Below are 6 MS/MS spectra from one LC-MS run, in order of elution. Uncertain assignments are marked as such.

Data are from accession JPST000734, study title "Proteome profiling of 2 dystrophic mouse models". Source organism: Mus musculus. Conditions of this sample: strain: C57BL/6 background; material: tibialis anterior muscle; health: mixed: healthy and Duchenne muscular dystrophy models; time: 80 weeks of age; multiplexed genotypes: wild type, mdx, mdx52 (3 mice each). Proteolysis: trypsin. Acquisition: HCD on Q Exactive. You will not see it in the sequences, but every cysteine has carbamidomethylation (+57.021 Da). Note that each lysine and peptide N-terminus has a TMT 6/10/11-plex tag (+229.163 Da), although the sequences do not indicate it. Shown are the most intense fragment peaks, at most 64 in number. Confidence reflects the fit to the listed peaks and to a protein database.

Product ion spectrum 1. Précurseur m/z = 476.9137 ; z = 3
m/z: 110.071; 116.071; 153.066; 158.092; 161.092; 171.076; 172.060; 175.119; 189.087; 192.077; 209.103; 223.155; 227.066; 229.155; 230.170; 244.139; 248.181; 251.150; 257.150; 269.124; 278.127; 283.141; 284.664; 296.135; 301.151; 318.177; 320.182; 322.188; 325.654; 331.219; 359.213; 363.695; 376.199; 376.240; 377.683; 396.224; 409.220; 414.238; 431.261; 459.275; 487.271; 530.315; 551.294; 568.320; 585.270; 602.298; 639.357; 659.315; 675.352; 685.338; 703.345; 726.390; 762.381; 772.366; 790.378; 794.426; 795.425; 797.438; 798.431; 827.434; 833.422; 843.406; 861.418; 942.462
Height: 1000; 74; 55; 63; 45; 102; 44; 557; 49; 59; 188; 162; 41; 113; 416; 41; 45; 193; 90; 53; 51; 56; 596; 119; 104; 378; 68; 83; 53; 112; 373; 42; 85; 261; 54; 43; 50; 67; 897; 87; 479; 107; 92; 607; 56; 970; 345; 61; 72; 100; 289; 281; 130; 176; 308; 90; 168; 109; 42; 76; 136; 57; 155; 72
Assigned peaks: 175.119 = y1 +R; 318.177 = y2 +E(+14.02); 431.261 = y3 +L; 568.320 = y4 +H; 284.664 = y4 2+; 639.357 = y5 +A; 320.182 = y5 2+; 726.390 = y6 +S; 363.695 = y6 2+; 827.434 = y7 +T; 942.462 = y8 +D; 359.213 = b1 +E; 487.271 = b2 +Q; 602.298 = b3 +D; 703.345 = b4 +T; 790.378 = b5 +S; 861.418 = b6 +A; 158.092 = y1-NH3; 301.151 = y2-NH3; 551.294 = y4-NH3; 585.270 = b3-NH3; 685.338 = b4-H2O; 772.366 = b5-H2O; 843.406 = b6-H2O; 331.219 = a1; 459.275 = a2; 675.352 = a4; 762.381 = a5; 833.422 = a6; 161.092 = int TS-CO; 171.076 = int TS-H2O; 189.087 = int TS; 209.103 = int AH; 223.155 = int HL-CO; 229.155 = int LE(+14.02)-CO; 251.150 = int HL; 257.150 = int LE(+14.02); 278.127 = int SAH-H2O; 296.135 = int SAH; 322.188 = int AHL; 409.220 = int SAHL; 110.071 = H immonium; 230.170 = tag ion
Putative peptide: EQDTSAHLE(+14.02)R
Probability: 0.90
Could also be: none found

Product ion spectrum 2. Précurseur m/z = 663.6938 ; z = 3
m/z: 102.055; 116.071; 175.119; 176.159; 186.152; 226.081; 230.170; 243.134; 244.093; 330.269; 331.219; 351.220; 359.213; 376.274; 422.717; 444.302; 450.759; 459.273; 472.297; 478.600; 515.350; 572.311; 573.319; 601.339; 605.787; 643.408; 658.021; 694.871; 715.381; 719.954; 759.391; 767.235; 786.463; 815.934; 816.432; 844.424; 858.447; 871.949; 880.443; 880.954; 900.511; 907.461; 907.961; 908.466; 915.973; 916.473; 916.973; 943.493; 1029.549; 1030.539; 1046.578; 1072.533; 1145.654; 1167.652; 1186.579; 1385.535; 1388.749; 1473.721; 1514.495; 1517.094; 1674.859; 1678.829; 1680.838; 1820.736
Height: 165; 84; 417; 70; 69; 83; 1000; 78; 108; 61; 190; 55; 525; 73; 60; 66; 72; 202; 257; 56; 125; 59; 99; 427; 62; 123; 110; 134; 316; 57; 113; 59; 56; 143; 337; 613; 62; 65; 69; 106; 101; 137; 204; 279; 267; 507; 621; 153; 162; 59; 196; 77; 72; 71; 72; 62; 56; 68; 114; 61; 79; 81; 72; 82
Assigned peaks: nothing assigned
Putative peptide: no reliable match

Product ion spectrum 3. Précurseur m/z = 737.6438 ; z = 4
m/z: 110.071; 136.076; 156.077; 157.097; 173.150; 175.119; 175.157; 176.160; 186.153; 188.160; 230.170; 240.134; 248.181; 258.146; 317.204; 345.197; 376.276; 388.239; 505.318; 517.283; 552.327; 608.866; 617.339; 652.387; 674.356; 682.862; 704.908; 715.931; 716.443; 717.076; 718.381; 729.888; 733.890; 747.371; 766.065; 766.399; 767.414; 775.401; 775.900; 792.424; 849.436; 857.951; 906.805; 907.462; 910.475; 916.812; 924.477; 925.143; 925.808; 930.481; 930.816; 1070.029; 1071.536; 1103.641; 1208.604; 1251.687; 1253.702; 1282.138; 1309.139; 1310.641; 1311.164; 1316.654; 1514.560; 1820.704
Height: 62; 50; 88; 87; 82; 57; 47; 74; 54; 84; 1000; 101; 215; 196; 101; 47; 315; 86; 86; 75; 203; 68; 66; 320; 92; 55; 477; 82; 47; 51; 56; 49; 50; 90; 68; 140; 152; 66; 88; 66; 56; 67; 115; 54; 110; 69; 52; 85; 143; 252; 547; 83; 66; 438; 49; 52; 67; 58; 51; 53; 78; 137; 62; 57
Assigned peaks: 376.276 = y1 +K; 505.318 = y2 +E; 652.387 = y3 +F; 767.414 = y4 +D; 910.475 = y5 +E(+14.02); 792.424 = y9 2+; 857.951 = y10 2+ +M; 317.204 = b1 +S; 388.239 = b2 +A; 517.283 = b3 +E; 747.371 = b5 +TE; 617.339 = b7 2+ +KE; 682.862 = b8 2+ +M; 718.381 = b9 2+ +A; 775.401 = b10 2+ +N; 766.065 = b14 3+; 849.436 = y10-NH3 2+; 766.399 = b10-H2O 2+; 230.170 = tag ion; 775.900 = b10 2+ M+1
Putative peptide: SAETEKEMANMKE(+14.02)DFEK
Probability: 0.45
Could also be: SAETEKEMANMKEEFEK, 0.45
More than one sequence is compatible with the scan.

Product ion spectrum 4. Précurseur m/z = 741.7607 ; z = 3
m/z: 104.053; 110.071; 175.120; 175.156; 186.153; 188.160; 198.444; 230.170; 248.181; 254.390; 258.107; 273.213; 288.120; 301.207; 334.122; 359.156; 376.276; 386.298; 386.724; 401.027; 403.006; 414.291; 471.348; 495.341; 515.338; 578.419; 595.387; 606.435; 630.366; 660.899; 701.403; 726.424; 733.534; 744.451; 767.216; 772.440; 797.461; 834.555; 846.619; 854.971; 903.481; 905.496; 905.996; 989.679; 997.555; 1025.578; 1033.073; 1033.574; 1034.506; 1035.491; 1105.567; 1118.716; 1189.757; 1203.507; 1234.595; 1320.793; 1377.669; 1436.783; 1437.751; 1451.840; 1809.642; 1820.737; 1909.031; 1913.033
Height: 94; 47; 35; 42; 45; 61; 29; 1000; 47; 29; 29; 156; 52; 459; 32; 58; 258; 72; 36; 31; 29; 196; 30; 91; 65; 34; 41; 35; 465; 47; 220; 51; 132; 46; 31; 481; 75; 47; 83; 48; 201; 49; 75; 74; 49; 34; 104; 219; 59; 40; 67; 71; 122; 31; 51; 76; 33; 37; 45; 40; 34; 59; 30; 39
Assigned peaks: 376.276 = y1 +K; 733.534 = y2 +K; 846.619 = y3 +L; 989.679 = y4 +E(+14.02); 495.341 = y4 2+; 1118.716 = y5 +E; 1189.757 = y6 +A; 595.387 = y6 2+; 1320.793 = y7 +M; 660.899 = y7 2+; 1451.840 = y8 +M; 726.424 = y8 2+; 797.461 = y10 2+ +AA; 854.971 = y11 2+ +D; 905.496 = y12 2+ +T; 301.207 = b1 +A; 414.291 = b2 +I; 515.338 = b3 +T; 630.366 = b4 +D; 701.403 = b5 +A; 772.440 = b6 +A; 903.481 = b7 +M; 1105.567 = b9 +MA; 1234.595 = b10 +E; 1377.669 = b11 +E(+14.02); 273.213 = a1; 386.298 = a2; 744.451 = a6; 258.107 = int DAA; 288.120 = int TDA; 334.122 = int AMM; 359.156 = int TDAA; 471.348 = int LK; 104.053 = M immonium; 230.170 = tag ion; 905.996 = y12 2+ M+1
Putative peptide: AITDAAMMAEE(+14.02)LKK
Probability: 0.90
Could also be: none found

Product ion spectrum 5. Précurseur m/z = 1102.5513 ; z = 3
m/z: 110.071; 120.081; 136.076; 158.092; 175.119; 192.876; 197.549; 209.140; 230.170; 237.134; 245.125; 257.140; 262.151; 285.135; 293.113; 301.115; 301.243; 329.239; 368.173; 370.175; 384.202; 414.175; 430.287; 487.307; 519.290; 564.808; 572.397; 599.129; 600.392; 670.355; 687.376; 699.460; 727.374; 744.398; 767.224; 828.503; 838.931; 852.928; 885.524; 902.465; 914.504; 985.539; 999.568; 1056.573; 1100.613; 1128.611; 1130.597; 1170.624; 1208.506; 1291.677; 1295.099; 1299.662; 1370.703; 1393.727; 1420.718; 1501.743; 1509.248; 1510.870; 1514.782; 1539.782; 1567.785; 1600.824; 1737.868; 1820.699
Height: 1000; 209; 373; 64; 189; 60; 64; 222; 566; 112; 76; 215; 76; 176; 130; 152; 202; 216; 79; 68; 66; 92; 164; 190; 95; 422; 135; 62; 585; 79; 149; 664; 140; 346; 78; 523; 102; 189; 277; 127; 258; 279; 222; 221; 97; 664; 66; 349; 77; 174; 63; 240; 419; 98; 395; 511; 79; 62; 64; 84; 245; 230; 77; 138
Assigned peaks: 175.119 = y1 +R; 262.151 = y2 +S; 519.290 = y5 +SGI; 687.376 = y7 +PA; 744.398 = y8 +G; 914.504 = y10 +GI; 985.539 = y11 +A; 1056.573 = y12 +A; 1170.624 = y13 +N; 1299.662 = y14 +E; 1370.703 = y15 +A; 1501.743 = y16 +M; 1600.824 = y17 +V; 1737.868 = y18 +H; 329.239 = b1 +V; 430.287 = b2 +T; 487.307 = b3 +G; 600.392 = b4 +L; 699.460 = b5 +V; 828.503 = b6 +E; 885.524 = b7 +G; 999.568 = b8 +N; 1128.611 = b9 +E; 1291.677 = b10 +Y; 1420.718 = b11 +E; 1567.785 = b12 +F; 852.928 = b13 2+ +H; 902.465 = b14 2+ +V; 158.092 = y1-NH3; 245.125 = y2-NH3; 670.355 = y7-NH3; 727.374 = y8-NH3; 1295.099 = y25-NH3 2+; 301.243 = a1; 572.397 = a4; 1100.613 = a9; 1539.782 = a12; 209.140 = int HV-CO; 237.134 = int HV; 257.140 = int FH-CO; 285.135 = int FH; 293.113 = int EY; 301.115 = int EGN; 368.173 = int HVM; 384.202 = int FHV; 414.175 = int EFH; 110.071 = H immonium; 120.081 = F immonium; 136.076 = Y immonium; 230.170 = tag ion
Putative peptide: VTGLVEGNEYEFHVMAENAAGIGPASGISR as its M+1 isotope
Probability: 0.90
Could also be: none found

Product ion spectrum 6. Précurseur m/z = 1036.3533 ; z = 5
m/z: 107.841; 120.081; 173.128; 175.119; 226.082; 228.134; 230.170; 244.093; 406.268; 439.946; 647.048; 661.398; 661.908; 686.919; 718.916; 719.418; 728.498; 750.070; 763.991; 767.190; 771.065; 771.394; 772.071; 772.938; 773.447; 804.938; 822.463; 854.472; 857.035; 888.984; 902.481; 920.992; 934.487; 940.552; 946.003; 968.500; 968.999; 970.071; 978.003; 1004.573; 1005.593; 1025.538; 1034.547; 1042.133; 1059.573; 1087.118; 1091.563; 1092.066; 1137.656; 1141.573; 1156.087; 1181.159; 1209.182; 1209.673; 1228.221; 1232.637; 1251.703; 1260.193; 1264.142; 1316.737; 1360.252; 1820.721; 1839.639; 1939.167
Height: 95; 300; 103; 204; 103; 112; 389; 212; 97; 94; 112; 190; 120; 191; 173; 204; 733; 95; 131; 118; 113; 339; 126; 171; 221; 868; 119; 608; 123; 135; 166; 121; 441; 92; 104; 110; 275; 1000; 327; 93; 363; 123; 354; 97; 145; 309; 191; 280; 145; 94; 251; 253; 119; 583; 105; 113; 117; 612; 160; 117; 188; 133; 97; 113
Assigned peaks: 175.119 = y1 +R; 728.498 = y4 +KPV; 763.991 = y9 2+; 970.071 = y13 2+; 647.048 = y13 3+; 1005.593 = y14 2+ +A; 1087.118 = y15 2+ +Y; 1181.159 = y17 2+ +ST; 1209.673 = y18 2+ +G; 1260.193 = y19 2+ +T; 1316.737 = y20 2+ +I; 1360.252 = y21 2+ +S; 661.398 = b7 2+; 718.916 = b8 2+ +D; 804.938 = b10 2+ +GD; 854.472 = b11 2+ +V; 934.487 = b12 2+ +C; 978.003 = b13 2+ +S; 1034.547 = b14 2+ +L; 1091.563 = b15 2+ +N; 1156.087 = b16 2+ +E; 968.999 = b13-H2O 2+; 1025.538 = b14-H2O 2+; 1264.142 = b18-H2O 2+; 226.082 = int NE-H2O; 228.134 = int LN; 244.093 = int NE; 120.081 = F immonium; 230.170 = tag ion; 661.908 = b7 2+ M+1; 719.418 = b8 2+ M+1; 1092.066 = b15 2+ M+1
Putative peptide: M(+15.99)FIIDKVDGDVCSLNEFSITGSTYAPEGEVLKNDKPVR as its M+1 isotope
Probability: 0.80
Could also be: M(+15.99)FIIDKVDGDVCSLN(+0.98)EFSITGSTYAPEGEVLKNDKPVR, 0.05